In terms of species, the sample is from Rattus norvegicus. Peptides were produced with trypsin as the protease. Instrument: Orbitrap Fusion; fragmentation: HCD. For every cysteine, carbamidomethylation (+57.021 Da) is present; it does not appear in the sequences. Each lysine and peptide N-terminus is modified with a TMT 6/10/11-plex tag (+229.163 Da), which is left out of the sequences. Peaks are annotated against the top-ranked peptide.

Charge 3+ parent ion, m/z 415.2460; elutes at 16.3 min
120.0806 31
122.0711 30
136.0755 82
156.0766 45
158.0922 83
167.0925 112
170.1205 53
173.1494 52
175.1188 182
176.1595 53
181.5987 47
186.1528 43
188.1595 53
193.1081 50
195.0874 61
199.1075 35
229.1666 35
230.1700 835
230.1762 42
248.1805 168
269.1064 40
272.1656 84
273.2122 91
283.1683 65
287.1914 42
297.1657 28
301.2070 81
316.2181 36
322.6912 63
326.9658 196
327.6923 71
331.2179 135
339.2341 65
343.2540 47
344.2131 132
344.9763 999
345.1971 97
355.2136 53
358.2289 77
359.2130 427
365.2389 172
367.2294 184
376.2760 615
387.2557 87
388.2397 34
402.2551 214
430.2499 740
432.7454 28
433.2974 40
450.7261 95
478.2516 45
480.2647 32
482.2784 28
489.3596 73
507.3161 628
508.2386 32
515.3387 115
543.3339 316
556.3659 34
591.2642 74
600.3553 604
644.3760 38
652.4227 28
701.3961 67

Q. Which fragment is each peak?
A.
- y1 +K, 376.2760
- y2 +M, 507.3161
- y3 +H, 644.3760
- y3++, 322.6912
- y4 +G, 701.3961
- y5+++ +I, 272.1656
- b1 +E, 359.2130
- b2 +A, 430.2499
- b3 +I, 543.3339
- b4 +G, 600.3553
- a1, 331.2179
- a2, 402.2551
- a3, 515.3387
- internal GH-CO, 167.0925
- internal GH, 195.0874
- internal HM, 269.1064
- intact tag, 230.1700

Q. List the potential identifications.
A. EAIGHMK
Confidence: 99%